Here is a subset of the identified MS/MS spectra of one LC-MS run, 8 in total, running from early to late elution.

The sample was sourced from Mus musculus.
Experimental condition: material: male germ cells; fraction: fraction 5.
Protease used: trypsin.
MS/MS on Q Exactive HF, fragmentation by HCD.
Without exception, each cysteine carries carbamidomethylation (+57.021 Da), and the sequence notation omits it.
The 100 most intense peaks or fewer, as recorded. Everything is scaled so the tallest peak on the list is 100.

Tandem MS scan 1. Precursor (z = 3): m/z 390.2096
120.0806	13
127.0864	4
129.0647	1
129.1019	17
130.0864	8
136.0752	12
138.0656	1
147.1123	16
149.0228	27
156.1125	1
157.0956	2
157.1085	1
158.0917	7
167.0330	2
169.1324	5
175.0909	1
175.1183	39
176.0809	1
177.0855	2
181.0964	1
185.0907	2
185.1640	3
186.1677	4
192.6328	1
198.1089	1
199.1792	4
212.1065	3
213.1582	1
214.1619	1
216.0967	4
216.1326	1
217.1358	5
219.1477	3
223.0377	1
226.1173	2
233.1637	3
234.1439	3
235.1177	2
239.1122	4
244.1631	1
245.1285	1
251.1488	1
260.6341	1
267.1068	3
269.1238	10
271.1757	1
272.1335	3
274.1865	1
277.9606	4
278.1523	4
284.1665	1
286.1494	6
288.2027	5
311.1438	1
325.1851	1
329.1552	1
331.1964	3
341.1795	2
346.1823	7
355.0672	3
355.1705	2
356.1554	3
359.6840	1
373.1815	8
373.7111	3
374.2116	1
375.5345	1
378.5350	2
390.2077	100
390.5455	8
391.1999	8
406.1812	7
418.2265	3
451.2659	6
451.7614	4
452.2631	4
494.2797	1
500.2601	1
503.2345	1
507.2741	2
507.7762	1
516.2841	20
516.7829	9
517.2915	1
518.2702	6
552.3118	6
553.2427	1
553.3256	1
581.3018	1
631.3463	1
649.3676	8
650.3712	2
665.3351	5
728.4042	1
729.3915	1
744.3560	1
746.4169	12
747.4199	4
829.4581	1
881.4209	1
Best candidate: HERPPTYLR - 99%
Calculated mass: 1167.6149 Da
Bonds covered: 8 of 8
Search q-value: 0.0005
Protein match: Lipase maturation factor 2 (Lmf2, Q8C3X8)
Residues: 549-557
Peptide ends: one end was not made by the enzyme
Ion assignments: y1 at 175.1183; y2 at 288.2027; y3 at 451.2659; y4 at 552.3118; y5 at 649.3676; y5^2+ at 325.1851; y6 at 746.4169; y6^2+ at 373.7111; y7^2+ at 451.7614; y8^2+ at 516.2841; b2 at 267.1068; b3^2+ at 212.1065; b4^2+ at 260.6341; b6^2+ at 359.6840; b7 at 881.4209; y1-H2O at 157.1085; y1-NH3 at 158.0917; y2-NH3 at 271.1757; y5-H2O at 631.3463; y6-H2O at 728.4042; y6-NH3 at 729.3915; y8-H2O^2+ at 507.2741; b3-NH3 at 406.1812; b4-NH3 at 503.2345; a2 at 239.1122; p^3+ at 390.2077; internal RPPT at 452.2631; Imm-Y at 136.0752; y6^2+ M+1 at 374.2116; p^3+ M+1 at 390.5455; y8-H2O^2+ M+1 at 507.7762; y8^2+ M+1 at 516.7829; y5 M+1 at 650.3712; y6 M+1 at 747.4199

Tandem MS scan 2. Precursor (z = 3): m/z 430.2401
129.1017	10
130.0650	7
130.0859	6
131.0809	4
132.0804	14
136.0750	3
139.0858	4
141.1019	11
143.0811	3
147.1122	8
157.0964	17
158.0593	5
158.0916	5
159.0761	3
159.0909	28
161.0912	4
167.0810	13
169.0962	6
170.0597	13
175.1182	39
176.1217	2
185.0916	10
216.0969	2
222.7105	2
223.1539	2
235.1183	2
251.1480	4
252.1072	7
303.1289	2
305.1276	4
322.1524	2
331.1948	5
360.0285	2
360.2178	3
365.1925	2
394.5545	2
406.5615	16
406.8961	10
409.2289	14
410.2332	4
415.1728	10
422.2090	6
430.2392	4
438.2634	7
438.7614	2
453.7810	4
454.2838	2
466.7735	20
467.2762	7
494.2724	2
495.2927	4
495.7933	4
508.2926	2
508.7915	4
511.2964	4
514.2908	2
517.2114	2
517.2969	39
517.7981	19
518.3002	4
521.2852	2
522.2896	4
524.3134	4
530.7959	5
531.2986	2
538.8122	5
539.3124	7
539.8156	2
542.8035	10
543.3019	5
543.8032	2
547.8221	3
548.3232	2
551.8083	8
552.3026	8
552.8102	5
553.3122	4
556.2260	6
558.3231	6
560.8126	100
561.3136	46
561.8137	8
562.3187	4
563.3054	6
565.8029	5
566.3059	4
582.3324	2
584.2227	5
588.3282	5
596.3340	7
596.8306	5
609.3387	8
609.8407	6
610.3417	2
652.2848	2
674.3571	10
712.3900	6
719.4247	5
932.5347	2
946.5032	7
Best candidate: GVAQGLTRSSGVR isolated at M+1 - 95%
Calculated mass: 1286.7055 Da
Bonds covered: 6 of 12
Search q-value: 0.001
Protein match: Bridge-like lipid transfer protein family member 2 (Bltp2, Q5SYL3)
Residues: 2076-2088
Ion assignments: y1 at 175.1182; y6^2+ at 331.1948; y8^2+ at 438.2634; y9 at 932.5347; y9^2+ at 466.7735; y10^2+ at 530.7959; b2 at 157.0964; y1-NH3 at 158.0916; y10-NH3^2+ at 522.2896; b2-H2O at 139.0858; b6-H2O at 508.2926; b7-H2O at 609.3387; a2 at 129.1017; y1 M+1 at 176.1217; y8^2+ M+1 at 438.7614; y9^2+ M+1 at 467.2762; y10^2+ M+1 at 531.2986; b7-H2O M+1 at 610.3417

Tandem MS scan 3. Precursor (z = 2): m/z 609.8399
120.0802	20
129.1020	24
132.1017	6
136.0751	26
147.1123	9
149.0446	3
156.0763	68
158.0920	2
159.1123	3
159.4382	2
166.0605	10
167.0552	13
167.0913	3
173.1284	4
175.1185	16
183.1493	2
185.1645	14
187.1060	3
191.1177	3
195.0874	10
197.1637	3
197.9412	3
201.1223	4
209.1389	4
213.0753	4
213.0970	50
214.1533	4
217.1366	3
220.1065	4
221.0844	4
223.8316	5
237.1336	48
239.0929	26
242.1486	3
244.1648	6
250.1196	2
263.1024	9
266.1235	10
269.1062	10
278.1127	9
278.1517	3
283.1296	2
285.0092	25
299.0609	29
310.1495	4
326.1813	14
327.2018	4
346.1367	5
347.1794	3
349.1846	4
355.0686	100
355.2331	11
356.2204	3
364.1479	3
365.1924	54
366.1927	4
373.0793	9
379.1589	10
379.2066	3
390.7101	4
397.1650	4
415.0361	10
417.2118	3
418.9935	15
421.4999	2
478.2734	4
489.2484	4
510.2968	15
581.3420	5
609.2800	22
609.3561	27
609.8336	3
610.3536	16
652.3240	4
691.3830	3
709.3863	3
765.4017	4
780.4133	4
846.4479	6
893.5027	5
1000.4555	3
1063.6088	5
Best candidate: KLMHQAALLGH - 99%
Calculated mass: 1217.6703 Da
Bonds covered: 8 of 10
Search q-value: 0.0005
Protein match: Thioredoxin reductase 3 (Txnrd3, Q99MD6)
Residues: 221-231
Peptide ends: one end was not made by the enzyme
Ion assignments: y1 at 156.0763; y2 at 213.0970; y3 at 326.1813; y5 at 510.2968; y6 at 581.3420; y8 at 846.4479; y9^2+ at 489.2484; b6 at 709.3863; b7 at 780.4133; b7^2+ at 390.7101; b8 at 893.5027; b10 at 1063.6088; y2-H2O at 195.0874; b6-H2O at 691.3830; internal ALLG at 355.2331; internal MHQ at 397.1650

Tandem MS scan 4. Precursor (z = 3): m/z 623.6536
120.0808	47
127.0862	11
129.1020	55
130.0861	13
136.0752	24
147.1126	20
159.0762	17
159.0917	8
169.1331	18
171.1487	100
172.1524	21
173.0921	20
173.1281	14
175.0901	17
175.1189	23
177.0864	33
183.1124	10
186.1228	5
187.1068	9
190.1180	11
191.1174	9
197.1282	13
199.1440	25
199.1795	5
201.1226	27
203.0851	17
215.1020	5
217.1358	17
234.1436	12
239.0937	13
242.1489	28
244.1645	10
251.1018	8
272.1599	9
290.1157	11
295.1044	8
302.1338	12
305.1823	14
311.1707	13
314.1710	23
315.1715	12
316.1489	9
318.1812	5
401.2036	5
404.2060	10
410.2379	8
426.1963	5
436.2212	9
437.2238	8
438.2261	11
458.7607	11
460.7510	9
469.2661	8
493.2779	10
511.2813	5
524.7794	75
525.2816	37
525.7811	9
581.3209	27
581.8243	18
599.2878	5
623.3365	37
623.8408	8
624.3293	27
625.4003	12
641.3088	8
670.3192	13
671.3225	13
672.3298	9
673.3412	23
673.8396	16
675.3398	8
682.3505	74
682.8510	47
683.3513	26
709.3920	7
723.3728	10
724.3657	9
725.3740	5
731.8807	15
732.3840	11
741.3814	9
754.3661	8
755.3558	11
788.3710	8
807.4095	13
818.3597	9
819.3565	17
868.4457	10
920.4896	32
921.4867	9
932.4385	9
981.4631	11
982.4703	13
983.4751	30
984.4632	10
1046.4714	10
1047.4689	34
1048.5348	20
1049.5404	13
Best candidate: KVQHQDALQISDVVMAS - 99%
Calculated mass: 1867.9462 Da
Bonds covered: 9 of 16
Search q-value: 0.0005
Protein match: Importin subunit beta-1 (Kpnb1, P70168)
Residues: 594-610
Peptide ends: one end was not made by the enzyme
Ion assignments: y2 at 177.0864; b4 at 493.2779; b5^2+ at 311.1707; b7 at 807.4095; b7^2+ at 404.2060; b8 at 920.4896; b8^2+ at 460.7510; b9 at 1048.5348; b9^2+ at 524.7794; b10^2+ at 581.3209; b12^2+ at 682.3505; b13^2+ at 731.8807; y2-H2O at 159.0762; y3-H2O at 290.1157; y9-NH3 at 932.4385; b12-H2O^2+ at 673.3412; b13-NH3^2+ at 723.3728; internal SDV at 302.1338; internal DVV at 314.1710; internal ISD at 316.1489; internal SDVV at 401.2036; b9^2+ M+1 at 525.2816; b9^2+ M+2 at 525.7811; b10^2+ M+1 at 581.8243; b12-H2O^2+ M+1 at 673.8396; b12^2+ M+1 at 682.8510; b12^2+ M+2 at 683.3513; b13^2+ M+1 at 732.3840; b8 M+1 at 921.4867; b9 M+1 at 1049.5404

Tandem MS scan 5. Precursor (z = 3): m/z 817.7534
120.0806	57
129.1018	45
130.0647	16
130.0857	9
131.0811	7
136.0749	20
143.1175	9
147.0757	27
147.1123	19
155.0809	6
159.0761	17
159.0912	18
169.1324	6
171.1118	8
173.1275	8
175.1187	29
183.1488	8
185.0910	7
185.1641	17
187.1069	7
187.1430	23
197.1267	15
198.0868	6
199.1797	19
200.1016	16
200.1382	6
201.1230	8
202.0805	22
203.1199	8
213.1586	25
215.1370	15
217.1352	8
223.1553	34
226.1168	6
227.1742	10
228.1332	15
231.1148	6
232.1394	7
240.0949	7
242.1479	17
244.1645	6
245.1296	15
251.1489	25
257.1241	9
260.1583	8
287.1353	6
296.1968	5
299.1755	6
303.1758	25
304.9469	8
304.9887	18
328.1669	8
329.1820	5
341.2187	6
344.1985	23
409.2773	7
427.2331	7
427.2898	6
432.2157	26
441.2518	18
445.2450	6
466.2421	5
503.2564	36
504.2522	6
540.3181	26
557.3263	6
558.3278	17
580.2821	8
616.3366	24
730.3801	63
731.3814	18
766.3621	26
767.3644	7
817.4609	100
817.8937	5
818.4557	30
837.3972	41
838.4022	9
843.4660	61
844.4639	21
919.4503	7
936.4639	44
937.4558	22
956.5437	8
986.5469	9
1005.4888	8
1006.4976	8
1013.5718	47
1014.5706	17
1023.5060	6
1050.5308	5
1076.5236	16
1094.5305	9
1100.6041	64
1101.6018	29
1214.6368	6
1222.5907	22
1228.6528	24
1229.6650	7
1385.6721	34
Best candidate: SNIQHWAVSAQQSGLLNLAEAGR isolated at M+1 - 99%
Calculated mass: 2449.2462 Da
Bonds covered: 19 of 22
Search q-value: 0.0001
Protein match: Predicted gene, 61616 (Gm61616, A0ABA7IXC9)
Residues: 856-878
Ion assignments: y1 at 175.1187; y2 at 232.1394; y3 at 303.1758; y4 at 432.2157; y5 at 503.2564; y6 at 616.3366; y7 at 730.3801; y8 at 843.4660; y9 at 956.5437; y10 at 1013.5718; y11 at 1100.6041; y12 at 1228.6528; b2 at 202.0805; b5 at 580.2821; b6 at 766.3621; b7 at 837.3972; b8 at 936.4639; b9 at 1023.5060; b10 at 1094.5305; b11 at 1222.5907; b8-NH3 at 919.4503; b9-H2O at 1005.4888; b10-H2O at 1076.5236; internal SA-CO at 131.0811; internal AV-CO at 143.1175; internal SA at 159.0761; internal AV at 171.1118; internal VS at 187.1069; internal LL-CO at 199.1797; internal AQ at 200.1016; internal NI-CO at 200.1382; internal LL at 227.1742; internal NI at 228.1332; internal IQ at 242.1479; internal QQ at 257.1241; internal SAQ at 287.1353; internal AVSA at 329.1820; internal LLN at 341.2187; Imm-W at 159.0912; y7 M+1 at 731.3814; b6 M+1 at 767.3644; b7 M+1 at 838.4022; y8 M+1 at 844.4639; b9-H2O M+1 at 1006.4976; y10 M+1 at 1014.5706; y11 M+1 at 1101.6018; y12 M+1 at 1229.6650

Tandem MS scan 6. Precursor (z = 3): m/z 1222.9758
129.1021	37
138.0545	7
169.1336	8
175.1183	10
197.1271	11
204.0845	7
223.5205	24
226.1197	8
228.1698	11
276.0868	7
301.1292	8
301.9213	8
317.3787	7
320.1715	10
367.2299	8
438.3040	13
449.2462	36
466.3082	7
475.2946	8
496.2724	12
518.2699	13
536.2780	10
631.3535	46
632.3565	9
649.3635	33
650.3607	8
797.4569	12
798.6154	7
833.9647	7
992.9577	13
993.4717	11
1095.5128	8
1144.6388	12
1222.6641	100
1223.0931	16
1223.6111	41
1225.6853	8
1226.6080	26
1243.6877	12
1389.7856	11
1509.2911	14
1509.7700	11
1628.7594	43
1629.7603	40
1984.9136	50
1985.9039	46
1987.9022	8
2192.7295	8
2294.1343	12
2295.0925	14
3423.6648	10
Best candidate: TPLHSIPVAVEVKPVLPGAMPSSMGGGGGGSPSPVELR isolated at M+2 - 90%
Calculated mass: 3663.9117 Da
Bonds covered: 11 of 37
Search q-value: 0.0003
Protein match: Histone deacetylase 5 (Hdac5, Q9Z2V6)
Residues: 23-60
Ion assignments: y1 at 175.1183; y7 at 797.4569; y14 at 1226.6080; y18 at 1628.7594; y22 at 1984.9136; y22^2+ at 992.9577; y25 at 2294.1343; b4 at 449.2462; b5 at 536.2780; b6 at 649.3635; b11 at 1144.6388; b12 at 1243.6877; b5-H2O at 518.2699; b6-H2O at 631.3535; b12-H2O at 1225.6853; internal PV-CO at 169.1336; internal PV at 197.1271; internal PGA at 226.1197; internal VK at 228.1698; internal PVAV at 367.2299; internal KPVL at 438.3040; internal PVAVE at 496.2724; b6-H2O M+1 at 632.3565; y18 M+1 at 1629.7603; y22 M+1 at 1985.9039

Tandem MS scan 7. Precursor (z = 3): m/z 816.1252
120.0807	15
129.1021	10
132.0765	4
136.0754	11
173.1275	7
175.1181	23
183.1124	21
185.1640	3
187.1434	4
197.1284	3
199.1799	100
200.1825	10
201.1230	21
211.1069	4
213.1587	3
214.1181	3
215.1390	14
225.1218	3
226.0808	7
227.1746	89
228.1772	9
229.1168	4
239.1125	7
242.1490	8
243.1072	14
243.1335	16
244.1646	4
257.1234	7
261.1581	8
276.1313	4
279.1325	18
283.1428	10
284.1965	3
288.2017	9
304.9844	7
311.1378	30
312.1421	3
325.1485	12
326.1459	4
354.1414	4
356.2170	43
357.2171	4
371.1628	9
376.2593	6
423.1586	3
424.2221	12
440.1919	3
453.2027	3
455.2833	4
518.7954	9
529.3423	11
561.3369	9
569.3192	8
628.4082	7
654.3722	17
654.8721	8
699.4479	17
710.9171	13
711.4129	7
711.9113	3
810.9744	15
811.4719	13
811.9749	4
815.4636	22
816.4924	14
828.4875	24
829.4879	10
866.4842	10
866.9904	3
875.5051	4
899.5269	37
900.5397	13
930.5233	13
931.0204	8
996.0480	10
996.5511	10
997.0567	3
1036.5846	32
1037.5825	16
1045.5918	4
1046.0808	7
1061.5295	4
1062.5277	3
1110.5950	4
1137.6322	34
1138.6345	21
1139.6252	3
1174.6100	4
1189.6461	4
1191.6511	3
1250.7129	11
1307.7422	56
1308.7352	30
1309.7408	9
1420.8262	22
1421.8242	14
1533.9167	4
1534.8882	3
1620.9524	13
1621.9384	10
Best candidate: LLEVN(+0.98)QQSLLGLTHAEAVQLLR - 98%
Calculated mass: 2445.3591 Da
Bonds covered: 17 of 21
Protein match: Protein scribble homolog (Scrib, Q80U72)
Residues: 1143-1164
Ion assignments: y1 at 175.1181; y2 at 288.2017; y4 at 529.3423; y5 at 628.4082; y6 at 699.4479; y7 at 828.4875; y8 at 899.5269; y9 at 1036.5846; y9^2+ at 518.7954; y10 at 1137.6322; y10^2+ at 569.3192; y11 at 1250.7129; y12 at 1307.7422; y12^2+ at 654.3722; y13 at 1420.8262; y13^2+ at 710.9171; y14 at 1533.9167; y15 at 1620.9524; y15^2+ at 810.9744; y19^2+ at 1046.0808; y20^2+ at 1110.5950; b2 at 227.1746; b3 at 356.2170; b4 at 455.2833; y16-NH3^2+ at 866.4842; y17-NH3^2+ at 930.5233; a2 at 199.1799; internal SL-CO at 173.1275; internal SL-H2O at 183.1124; internal LT-CO at 187.1434; internal LT-H2O at 197.1284; internal SL at 201.1230; internal EV-H2O at 211.1069; internal LT at 215.1390; internal LE-H2O at 225.1218; internal EV at 229.1168; internal TH at 239.1125; internal QL at 242.1490; internal LE at 243.1335; internal QQ at 257.1234; internal LLG at 284.1965; a2 M+1 at 200.1825; b2 M+1 at 228.1772; b3 M+1 at 357.2171; y12^2+ M+1 at 654.8721; y13^2+ M+1 at 711.4129; y13^2+ M+2 at 711.9113; y15^2+ M+1 at 811.4719; y15^2+ M+2 at 811.9749; y7 M+1 at 829.4879; y16-NH3^2+ M+1 at 866.9904; y17-NH3^2+ M+1 at 931.0204; y9 M+1 at 1037.5825; y10 M+1 at 1138.6345; y12 M+1 at 1308.7352; y12 M+2 at 1309.7408; y13 M+1 at 1421.8242

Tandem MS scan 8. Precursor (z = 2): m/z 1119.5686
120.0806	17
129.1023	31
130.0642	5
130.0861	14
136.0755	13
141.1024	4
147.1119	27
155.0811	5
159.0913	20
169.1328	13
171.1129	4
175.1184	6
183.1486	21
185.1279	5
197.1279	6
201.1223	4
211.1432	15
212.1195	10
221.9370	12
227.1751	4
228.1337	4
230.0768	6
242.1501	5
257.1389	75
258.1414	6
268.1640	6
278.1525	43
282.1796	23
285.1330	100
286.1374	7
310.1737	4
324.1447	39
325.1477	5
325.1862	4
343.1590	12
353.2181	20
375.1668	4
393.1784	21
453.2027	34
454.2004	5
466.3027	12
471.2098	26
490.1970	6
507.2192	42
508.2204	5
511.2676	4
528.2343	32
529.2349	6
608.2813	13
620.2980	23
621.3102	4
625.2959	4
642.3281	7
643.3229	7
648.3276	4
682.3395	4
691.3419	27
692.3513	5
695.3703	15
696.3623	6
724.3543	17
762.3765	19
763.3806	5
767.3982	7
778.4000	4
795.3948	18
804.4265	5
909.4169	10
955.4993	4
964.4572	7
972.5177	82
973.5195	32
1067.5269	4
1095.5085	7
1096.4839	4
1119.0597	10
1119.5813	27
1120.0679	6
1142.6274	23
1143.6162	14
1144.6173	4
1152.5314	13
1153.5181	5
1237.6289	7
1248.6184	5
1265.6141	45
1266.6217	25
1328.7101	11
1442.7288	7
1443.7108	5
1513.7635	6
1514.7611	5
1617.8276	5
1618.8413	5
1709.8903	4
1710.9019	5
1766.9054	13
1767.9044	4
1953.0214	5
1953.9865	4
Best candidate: HFWGPVANWGLPIAAINDMK isolated at M+1 - 99%
Calculated mass: 2236.1252 Da
Bonds covered: 17 of 19
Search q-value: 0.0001
Protein match: Mitochondrial pyruvate carrier 1 (Mpc1, P63030)
Residues: 26-45
Ion assignments: y1 at 147.1119; y2 at 278.1525; y3 at 393.1784; y4 at 507.2192; y5 at 620.2980; y6 at 691.3419; y7 at 762.3765; y9 at 972.5177; y11 at 1142.6274; y12 at 1328.7101; y13 at 1442.7288; y14 at 1513.7635; y16 at 1709.8903; y17 at 1766.9054; y18 at 1953.0214; b2 at 285.1330; b3 at 471.2098; b4 at 528.2343; b5 at 625.2959; b6 at 724.3543; b7 at 795.3948; b8 at 909.4169; b9 at 1095.5085; b10 at 1152.5314; b11 at 1265.6141; b15 at 1617.8276; y1-H2O at 129.1023; y1-NH3 at 130.0861; y3-H2O at 375.1668; y4-NH3 at 490.1970; y9-NH3 at 955.4993; b3-H2O at 453.2027; a2 at 257.1389; a6 at 696.3623; a7 at 767.3982; p^2+ at 1119.0597; internal GP at 155.0811; internal PV-CO at 169.1328; internal VA at 171.1129; internal LP-CO at 183.1486; internal IA at 185.1279; internal PV at 197.1279; internal LP at 211.1432; internal IN at 228.1337; internal ND at 230.0768; internal PVA at 268.1640; internal PIA at 282.1796; internal GPVA at 325.1862; internal IND at 343.1590; internal PIAA at 353.2181; internal PIAAI at 466.3027; Imm-F at 120.0806; Imm-W at 159.0913; a2 M+1 at 258.1414; b2 M+1 at 286.1374; y4 M+1 at 508.2204; b4 M+1 at 529.2349; y6 M+1 at 692.3513; y7 M+1 at 763.3806; y9 M+1 at 973.5195; b11 M+1 at 1266.6217; y14 M+1 at 1514.7611; b15 M+1 at 1618.8413; y16 M+1 at 1710.9019; y17 M+1 at 1767.9044